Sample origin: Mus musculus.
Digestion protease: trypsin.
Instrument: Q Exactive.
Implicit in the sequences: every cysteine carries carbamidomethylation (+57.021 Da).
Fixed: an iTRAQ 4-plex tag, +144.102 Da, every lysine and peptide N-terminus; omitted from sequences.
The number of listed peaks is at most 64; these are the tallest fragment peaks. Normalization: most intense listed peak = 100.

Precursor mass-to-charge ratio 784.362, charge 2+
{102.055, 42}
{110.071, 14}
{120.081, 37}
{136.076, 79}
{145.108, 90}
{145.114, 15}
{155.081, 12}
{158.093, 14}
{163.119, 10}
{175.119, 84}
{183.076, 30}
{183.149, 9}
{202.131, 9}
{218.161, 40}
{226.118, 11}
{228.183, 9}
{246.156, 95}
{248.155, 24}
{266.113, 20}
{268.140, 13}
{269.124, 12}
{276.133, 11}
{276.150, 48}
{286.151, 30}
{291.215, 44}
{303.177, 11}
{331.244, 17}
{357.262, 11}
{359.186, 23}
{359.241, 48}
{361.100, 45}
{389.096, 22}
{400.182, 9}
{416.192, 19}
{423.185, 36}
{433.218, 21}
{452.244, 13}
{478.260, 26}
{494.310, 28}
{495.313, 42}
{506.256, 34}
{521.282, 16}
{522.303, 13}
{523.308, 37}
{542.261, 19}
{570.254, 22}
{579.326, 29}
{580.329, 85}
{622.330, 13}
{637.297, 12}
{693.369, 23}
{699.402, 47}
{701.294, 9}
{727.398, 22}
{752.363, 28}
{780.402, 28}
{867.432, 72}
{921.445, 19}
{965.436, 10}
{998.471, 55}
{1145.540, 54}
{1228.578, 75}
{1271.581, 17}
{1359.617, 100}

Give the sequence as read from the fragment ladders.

Since the precursor at m/z 784.362 has charge 2+, its neutral mass is 1566.709 Da.

Beginning at water plus a proton (19.018), read the y ions from the C-terminus:
y1 175.119: +156.101 = R
y2 303.177: +128.058 = Q
y4 521.282: +218.105 = a mass that would fit A + F
y5 622.330: +101.048 = T
y6 693.369: +71.039 = A
y7 780.402: +87.033 = S
y8 867.432: +87.030 = S
y9 998.471: +131.039 = M
y10 1145.540: +147.069 = F
Mass difference, last y ion to MH+: 422.18 = a mass that would fit D + Y, or M + M(+15.99), after taking off the terminal +144.10

Stepping through the b ions from the N-terminus, beginning from a proton (1.007):
b1 276.150: +275.143 = M with the terminal +144.10
b2 423.185: +147.035 = M(+15.99)
b3 570.254: +147.069 = F
b4 701.294: +131.040 = M

Result: MM[+15.9949]FMSSAT<gap 218.105>QR, incomplete where a mass is shown.

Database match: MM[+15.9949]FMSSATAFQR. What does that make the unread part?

AF weighs 218.106, for the gap of 218.105.
Peptide mass: 1566.711 Da (calculated).

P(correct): 98%
Identified fragments:
120.081  immonium F
145.108  intact tag
158.093  y1-17
175.119  y1
248.155  a1
276.150  b1
286.151  y2-17
303.177  y2
359.186  b2-64
423.185  b2
433.218  y3-17
506.256  b3-64
521.282  y4
542.261  a3
570.254  b3
622.330  y5
637.297  b4-64
693.369  y6
701.294  b4
752.363  p-64^2+
780.402  y7
867.432  y8
998.471  y9
1145.540  y10
1228.578  y11-64